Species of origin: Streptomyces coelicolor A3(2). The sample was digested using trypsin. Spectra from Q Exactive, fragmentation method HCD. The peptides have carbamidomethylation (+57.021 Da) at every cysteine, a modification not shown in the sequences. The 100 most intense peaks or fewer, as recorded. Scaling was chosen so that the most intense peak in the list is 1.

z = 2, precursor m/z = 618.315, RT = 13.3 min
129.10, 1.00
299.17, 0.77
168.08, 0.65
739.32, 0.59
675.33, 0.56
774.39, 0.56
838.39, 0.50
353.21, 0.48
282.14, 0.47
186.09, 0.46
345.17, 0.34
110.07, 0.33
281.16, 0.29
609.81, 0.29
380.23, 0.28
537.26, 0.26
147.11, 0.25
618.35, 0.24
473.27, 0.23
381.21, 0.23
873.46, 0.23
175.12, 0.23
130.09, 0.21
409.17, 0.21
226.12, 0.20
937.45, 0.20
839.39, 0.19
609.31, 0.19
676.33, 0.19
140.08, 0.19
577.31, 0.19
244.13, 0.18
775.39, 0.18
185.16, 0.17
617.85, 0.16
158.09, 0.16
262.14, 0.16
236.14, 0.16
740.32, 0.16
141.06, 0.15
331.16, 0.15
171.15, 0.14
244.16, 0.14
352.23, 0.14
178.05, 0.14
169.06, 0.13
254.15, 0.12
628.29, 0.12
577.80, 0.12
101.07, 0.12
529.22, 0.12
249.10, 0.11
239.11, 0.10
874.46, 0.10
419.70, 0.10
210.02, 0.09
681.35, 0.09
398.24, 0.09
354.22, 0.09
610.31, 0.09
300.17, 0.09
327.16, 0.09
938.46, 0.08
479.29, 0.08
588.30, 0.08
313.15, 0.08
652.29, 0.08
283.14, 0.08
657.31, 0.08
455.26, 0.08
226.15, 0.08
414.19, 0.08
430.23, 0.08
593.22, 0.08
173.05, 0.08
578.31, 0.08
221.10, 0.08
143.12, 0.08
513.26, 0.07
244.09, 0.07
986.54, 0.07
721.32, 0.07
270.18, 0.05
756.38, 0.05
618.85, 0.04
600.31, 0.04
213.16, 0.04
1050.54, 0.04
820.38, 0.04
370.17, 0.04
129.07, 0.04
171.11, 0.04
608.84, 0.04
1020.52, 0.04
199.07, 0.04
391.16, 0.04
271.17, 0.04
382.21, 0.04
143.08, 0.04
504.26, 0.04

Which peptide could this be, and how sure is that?
QGLVVSDKM(+15.99)DK
Estimated confidence: 99%

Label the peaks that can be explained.
101.07: a_1, 129.10: y_1-H2O, 130.09: y_1-NH3, 143.12: GL-CO internal, 147.11: y_1, 158.09: a_2, 168.08: b_2-H2O, 169.06: b_2-NH3, 171.11: GL internal, 185.16: LV-CO internal, 186.09: b_2, 213.16: LV internal, 244.13: y_2-H2O, 262.14: y_2, 270.18: GLV internal, 271.17: a_3, 281.16: b_3-H2O, 282.14: b_3-NH3, 283.14: b_3-NH3 isotope, 299.17: b_3, 300.17: b_3 isotope, 313.15: SDK-H2O internal, 331.16: SDK internal, 345.17: y_3-CH4SO, 370.17: y_6²⁺, 380.23: b_4-H2O, 381.21: b_4-NH3, 382.21: b_4-NH3 isotope, 391.16: y_3-H2O, 398.24: b_4, 409.17: y_3, 419.70: y_7²⁺, 430.23: VSDK internal, 473.27: y_4-CH4SO, 479.29: b_5-H2O, 537.26: y_4, 588.30: y_5-CH4SO, 609.31: prec-H2O²⁺, 609.81: prec-NH3²⁺, 610.31: prec-NH3²⁺ isotope, 652.29: y_5, 675.33: y_6-CH4SO, 676.33: y_6-CH4SO isotope, 681.35: b_7-H2O, 721.32: y_6-H2O, 739.32: y_6, 740.32: y_6 isotope, 774.39: y_7-CH4SO, 775.39: y_7-CH4SO isotope, 820.38: y_7-H2O, 838.39: y_7, 839.39: y_7 isotope, 873.46: y_8-CH4SO, 874.46: y_8-CH4SO isotope, 937.45: y_8, 938.46: y_8 isotope, 986.54: y_9-CH4SO, 1050.54: y_9